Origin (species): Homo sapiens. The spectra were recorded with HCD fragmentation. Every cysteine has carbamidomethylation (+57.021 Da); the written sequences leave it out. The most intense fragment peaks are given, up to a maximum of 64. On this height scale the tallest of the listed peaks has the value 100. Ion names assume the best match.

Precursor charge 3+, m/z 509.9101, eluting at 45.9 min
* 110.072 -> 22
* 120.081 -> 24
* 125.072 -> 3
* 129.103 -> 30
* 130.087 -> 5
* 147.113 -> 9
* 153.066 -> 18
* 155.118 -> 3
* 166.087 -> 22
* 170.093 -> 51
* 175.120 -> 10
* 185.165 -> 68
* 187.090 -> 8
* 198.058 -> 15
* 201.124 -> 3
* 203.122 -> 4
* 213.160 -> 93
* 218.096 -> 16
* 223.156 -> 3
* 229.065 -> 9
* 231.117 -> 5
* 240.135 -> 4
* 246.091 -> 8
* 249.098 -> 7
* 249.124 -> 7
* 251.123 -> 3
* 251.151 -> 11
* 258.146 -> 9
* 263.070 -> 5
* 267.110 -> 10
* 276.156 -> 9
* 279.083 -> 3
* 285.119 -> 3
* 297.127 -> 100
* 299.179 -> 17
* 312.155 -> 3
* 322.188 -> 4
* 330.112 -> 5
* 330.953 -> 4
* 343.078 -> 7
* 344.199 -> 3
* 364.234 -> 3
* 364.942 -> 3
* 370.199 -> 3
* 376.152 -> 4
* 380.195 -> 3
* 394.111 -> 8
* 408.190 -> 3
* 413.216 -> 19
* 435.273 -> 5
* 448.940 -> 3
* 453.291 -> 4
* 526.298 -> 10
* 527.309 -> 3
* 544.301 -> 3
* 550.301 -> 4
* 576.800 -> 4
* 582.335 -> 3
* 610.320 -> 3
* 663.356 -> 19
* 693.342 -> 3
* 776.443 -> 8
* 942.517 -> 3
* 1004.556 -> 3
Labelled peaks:
129.103,y1-H2O+
110.072,imm. H
663.356,y5+
413.216,y3+
218.096,a2+
526.298,y4+
276.156,y2+
147.113,y1+
258.146,y2-H2O+
229.065,b2-NH3+
246.091,b2+
776.443,y6+
130.087,y1-NH3+
1004.556,y8+
Likeliest peptide: NMMM(ox)DLLHLHEK (about even); NMM(ox)MDLLHLHEK (less likely)
Taxon: Homo sapiens | Measured neutral mass: 1526.708 Da